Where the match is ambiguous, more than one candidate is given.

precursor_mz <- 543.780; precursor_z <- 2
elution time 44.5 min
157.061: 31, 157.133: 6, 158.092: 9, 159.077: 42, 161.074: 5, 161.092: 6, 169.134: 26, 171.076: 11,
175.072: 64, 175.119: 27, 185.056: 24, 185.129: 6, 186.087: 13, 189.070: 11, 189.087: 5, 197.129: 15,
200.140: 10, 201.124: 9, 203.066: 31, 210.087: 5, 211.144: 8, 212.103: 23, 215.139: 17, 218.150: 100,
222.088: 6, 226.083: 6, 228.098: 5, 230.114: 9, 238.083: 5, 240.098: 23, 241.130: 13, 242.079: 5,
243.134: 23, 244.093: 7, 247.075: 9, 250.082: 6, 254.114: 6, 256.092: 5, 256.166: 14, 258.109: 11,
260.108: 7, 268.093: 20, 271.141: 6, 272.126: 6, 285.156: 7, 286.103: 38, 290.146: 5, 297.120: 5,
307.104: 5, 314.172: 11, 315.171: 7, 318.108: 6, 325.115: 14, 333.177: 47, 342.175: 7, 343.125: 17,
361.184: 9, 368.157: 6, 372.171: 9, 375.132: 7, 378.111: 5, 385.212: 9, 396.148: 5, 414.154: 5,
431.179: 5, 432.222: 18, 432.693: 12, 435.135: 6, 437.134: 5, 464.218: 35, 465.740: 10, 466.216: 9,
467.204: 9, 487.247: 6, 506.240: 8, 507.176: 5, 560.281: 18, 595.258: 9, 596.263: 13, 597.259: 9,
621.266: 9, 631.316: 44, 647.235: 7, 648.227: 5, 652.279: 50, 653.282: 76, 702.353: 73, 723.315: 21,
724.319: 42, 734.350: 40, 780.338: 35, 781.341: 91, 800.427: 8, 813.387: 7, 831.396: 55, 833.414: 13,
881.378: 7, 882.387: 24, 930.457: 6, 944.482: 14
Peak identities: y(1) (175.119) | y(2) (290.146) | y(3) (361.184) | y(4) (432.222) | y(5) (560.281) | y(6) (631.316) | y(7) (702.353) | y(8) (831.396) | y(9) (944.482) | b(3) (256.166) | b(4) (385.212) | y(1)-NH3 (158.092) | y(8)-H2O (813.387)
Top hit: AALEAAQAADR, probability 99%
Modified residues: none; Calculated mass: 1085.5465 Da; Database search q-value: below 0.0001; Source protein: Acetolactate synthase, catabolic, putative (SPO2885, Q5LPG3); Location: 512-522; Precursor neutral mass: 1085.545 Da; Residues whose order the peaks leave open: none
Probably mixed in: DSTGAGMMDAK/2 at m/z 542.23, with b(2) (203.066) | y(2) (218.150) | y(3) (333.177) | y(4) (464.218) | y(5) (595.258) | y(6) (652.279) | y(7) (723.315) | y(8) (780.338)

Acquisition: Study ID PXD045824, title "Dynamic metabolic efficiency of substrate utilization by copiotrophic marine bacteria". Organisms in this study: Alteromonas macleodii and Ruegeria pomeroyi DSS-3. Recorded for this sample: strain: DSS-3; material: cells; medium: acetate. Protein digestion was performed with trypsin. The instrument in this experiment was Orbitrap Fusion.